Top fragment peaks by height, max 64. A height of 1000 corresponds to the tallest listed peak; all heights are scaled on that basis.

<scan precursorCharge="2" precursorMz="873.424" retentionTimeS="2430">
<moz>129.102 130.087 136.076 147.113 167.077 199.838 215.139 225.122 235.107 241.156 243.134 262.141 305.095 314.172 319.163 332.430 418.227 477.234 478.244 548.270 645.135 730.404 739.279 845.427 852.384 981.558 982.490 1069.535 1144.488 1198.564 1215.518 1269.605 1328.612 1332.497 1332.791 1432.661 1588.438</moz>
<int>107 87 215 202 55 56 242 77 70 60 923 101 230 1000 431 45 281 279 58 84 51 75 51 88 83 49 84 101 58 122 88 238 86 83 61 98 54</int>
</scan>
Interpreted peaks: 147.113: y1 +K, 262.141: y2 +D, 319.163: y3 +G, 418.227: y4 +V, 730.404: y7 +QAL, 845.427: y8 +D, 982.490: y9 +H, 1069.535: y10 +S, 1198.564: y11 +E, 1269.605: y12 +A, 1432.661: y13 +Y, 243.134: b2 +[Formyl]-TI, 314.172: b3 +A, 477.234: b4 +Y, 548.270: b5 +A, 1144.488: b10, 1215.518: b11 +A, 1328.612: b12 +L, 129.102: y1-H2O, 130.087: y1-NH3, 225.122: b2-H2O, 215.139: a2, 235.107: int(AY), 136.076: Imm-Y
Top candidate: [Formyl]-TIAYAESHDQALVGDK
Confidence: strong, 85%
Mods: formylation on the N-terminus | Formula: C75H116N20O28 | Monoisotopic mass: 1744.8268 Da | Backbone bonds with an ion: 14 of 15 | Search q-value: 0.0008 | Protein: 1,4-alpha-glucan-branching enzyme (SMACR_04163, A0A8S8ZS78) | Organism: Sordaria macrospora | Precursor neutral mass: 1744.833 Da | Residues whose order the peaks leave open: T1-I2

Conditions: Taxon: Sordaria macrospora. Sample conditions: genotype: wild type; medium: SWG medium. Peptides were generated by digestion with trypsin. MS2 spectra: HCD, acquired on Q Exactive HF.